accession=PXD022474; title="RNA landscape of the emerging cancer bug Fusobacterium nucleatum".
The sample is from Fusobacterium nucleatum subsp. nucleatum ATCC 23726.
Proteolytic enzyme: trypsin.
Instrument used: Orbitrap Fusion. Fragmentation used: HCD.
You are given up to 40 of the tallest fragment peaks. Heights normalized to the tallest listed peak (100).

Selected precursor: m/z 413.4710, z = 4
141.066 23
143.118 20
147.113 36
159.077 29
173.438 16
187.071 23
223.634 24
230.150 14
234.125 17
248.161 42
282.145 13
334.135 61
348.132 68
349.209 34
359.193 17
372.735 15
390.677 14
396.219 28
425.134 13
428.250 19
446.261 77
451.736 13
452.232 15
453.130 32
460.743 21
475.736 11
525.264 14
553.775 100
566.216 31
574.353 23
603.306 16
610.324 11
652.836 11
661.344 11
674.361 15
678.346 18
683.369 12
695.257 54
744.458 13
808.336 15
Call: no confident match
Measured neutral mass: 1649.855 Da